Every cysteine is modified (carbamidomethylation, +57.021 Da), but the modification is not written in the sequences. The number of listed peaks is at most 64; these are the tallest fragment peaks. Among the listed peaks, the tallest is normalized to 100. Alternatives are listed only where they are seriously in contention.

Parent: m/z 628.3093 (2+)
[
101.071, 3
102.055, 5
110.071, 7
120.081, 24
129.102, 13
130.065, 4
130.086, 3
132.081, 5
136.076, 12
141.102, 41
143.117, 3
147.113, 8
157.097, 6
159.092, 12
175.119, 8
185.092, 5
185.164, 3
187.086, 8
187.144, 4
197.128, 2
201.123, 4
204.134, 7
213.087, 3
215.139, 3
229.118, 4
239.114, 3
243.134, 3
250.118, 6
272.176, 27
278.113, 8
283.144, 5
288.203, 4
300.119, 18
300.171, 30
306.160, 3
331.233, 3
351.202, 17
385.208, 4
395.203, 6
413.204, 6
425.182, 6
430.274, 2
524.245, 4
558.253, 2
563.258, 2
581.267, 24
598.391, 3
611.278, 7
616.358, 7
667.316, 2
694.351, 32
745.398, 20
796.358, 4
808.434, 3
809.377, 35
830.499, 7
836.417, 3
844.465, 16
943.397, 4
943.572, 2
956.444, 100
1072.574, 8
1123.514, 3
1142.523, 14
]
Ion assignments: y1 +R = 175.119; y3 +YG = 395.203; y4 +E = 524.245; y5 +G = 581.267; y6 +I = 694.351; y7 +D = 809.377; y8 +F = 956.444; y9 +W = 1142.523; b2 +IW = 300.171; y5-H2O = 563.258; a2 = 272.176; internal DI-CO = 201.123; internal DI = 229.118; immonium E = 102.055; immonium F = 120.081; immonium Y = 136.076; immonium W = 159.092
Rank 1: IWFDIGEYGR [very strong, 99%]
Modified residues: none | Elemental formula: C60H82N14O16 | Precursor error: +0.6 ppm | Share of listed intensity explained: 53% | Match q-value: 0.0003 | Measured neutral mass: 1254.604 Da

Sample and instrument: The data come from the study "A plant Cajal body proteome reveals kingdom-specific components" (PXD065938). Sample organism: Nicotiana benthamiana. Sample conditions: material: leaf nuclear fractions and isolated Cajal bodies; extract: fluorescence-activated sorted nuclei and particles, crosslink reversed; method: label-free, Orbitrap Exploris 480, top20 HCD; pooled peak list. Peptides were produced with trypsin as the protease. Processing: isotope clusters collapsed and converted to charge 1; other peaks left as measured.